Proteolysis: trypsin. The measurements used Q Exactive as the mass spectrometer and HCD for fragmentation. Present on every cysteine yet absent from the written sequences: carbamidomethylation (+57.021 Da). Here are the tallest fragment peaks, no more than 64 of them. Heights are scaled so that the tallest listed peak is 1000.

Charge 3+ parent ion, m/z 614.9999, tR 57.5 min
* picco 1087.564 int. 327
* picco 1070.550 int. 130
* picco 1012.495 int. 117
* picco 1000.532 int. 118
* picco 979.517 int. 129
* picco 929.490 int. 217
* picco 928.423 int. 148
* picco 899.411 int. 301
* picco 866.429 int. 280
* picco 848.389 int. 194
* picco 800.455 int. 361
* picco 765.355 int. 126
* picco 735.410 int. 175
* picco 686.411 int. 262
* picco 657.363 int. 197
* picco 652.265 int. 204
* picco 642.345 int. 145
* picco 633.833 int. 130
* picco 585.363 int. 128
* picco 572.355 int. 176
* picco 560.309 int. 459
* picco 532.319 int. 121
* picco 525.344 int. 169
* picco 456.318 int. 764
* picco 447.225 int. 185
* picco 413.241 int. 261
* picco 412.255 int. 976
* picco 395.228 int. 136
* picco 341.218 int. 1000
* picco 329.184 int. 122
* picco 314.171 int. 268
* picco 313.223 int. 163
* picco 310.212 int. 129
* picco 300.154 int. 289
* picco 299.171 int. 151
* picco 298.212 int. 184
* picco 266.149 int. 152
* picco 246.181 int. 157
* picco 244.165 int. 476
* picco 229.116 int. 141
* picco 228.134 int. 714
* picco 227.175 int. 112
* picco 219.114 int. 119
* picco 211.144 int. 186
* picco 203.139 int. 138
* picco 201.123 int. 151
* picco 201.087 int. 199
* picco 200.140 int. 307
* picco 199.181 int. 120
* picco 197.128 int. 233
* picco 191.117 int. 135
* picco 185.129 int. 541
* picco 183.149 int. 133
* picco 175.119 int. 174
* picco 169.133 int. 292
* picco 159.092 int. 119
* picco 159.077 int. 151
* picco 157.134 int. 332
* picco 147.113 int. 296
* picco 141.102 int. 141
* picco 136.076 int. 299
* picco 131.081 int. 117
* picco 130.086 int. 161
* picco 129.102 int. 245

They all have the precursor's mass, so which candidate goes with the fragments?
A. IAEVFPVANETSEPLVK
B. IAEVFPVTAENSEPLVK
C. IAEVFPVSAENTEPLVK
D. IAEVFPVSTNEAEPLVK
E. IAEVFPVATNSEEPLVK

C, namely IAEVFPVSAENTEPLVK.

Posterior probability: 99%
Matched peaks: 147.113: y1, 246.181: y2, 456.318: y4, 585.363: y5, 686.411: y6, 800.455: y7, 929.490: y8, 1000.532: y9, 1087.564: y10, 642.345: y12(2+), 185.129: b2, 314.171: b3, 413.241: b4, 560.309: b5, 657.363: b6, 129.102: y1-H2O, 130.086: y1-NH3, 633.833: y12-NH3(2+), 395.228: b4-H2O, 157.134: a2, 300.154: internal-AEV, 310.212: internal-PLV, 447.225: internal-AEVF